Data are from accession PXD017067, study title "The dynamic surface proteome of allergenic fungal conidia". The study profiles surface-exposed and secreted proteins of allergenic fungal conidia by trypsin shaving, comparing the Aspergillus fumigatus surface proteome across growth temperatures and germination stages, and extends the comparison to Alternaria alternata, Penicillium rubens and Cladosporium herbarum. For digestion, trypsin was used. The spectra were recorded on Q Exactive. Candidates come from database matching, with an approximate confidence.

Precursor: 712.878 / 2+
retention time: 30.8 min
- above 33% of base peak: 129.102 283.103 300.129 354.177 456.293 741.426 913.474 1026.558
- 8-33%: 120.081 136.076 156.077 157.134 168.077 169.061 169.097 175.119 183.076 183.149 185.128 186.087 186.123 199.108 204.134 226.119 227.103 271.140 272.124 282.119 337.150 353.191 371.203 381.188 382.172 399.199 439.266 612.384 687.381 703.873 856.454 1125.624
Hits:
1) QGNVIGDEGVPIAR	very strong
Molecular formula: C60H101N19O21 | Theoretical neutral mass: 1423.7419 Da | Share of listed intensity explained: 70% | Cleavages seen: 9 of 13 | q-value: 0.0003
Peak identities: y1 175.119, y4 456.293, y6 612.384, y7 741.426, y8 856.454, y9 913.474, y10 1026.558, y11 1125.624, b2 186.087, b3 300.129, b4 399.199, y4-NH3 439.266, b2-H2O 168.077, b2-NH3 169.061, b3-H2O 282.119, b3-NH3 283.103, b4-H2O 381.188, b4-NH3 382.172, a4 371.203, prec-H2O^2+ 703.873, int. IA-CO 157.134, int. IA 185.128, int. GNV 271.140